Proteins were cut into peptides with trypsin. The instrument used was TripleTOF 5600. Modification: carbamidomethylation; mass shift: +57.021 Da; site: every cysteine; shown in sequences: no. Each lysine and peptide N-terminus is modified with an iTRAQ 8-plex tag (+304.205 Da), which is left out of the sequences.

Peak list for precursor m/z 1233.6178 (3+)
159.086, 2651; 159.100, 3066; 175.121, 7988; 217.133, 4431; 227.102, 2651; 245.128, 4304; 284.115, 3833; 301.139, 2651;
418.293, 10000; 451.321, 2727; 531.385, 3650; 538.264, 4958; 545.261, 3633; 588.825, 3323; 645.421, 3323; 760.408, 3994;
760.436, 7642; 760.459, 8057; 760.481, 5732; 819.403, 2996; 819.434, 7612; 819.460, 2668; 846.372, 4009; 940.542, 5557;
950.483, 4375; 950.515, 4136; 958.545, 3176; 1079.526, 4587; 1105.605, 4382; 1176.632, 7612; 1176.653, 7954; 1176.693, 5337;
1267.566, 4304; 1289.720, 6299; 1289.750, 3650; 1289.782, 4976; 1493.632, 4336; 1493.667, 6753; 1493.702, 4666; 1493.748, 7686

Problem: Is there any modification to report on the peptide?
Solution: Nope.

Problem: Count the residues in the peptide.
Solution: 29 residues.

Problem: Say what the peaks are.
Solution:
- 175.121: y1
- 217.133: internal-PF-CO
- 227.102: internal-PE
- 245.128: internal-PF
- 418.293: b1
- 531.385: b2
- 538.264: y4
- 645.421: b3
- 760.459: b4
- 819.434: y7
- 940.542: b6-H2O
- 950.483: y8
- 958.545: b6
- 1079.526: y9
- 1105.605: b7
- 1176.653: b8
- 1267.566: y11
- 1289.750: b9
- 1493.667: y13

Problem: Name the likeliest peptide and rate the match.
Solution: LINDPTFALPFWNWDAPEGMEMPAIFTDR - confident, 99%

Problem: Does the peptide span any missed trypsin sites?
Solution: Count: 0.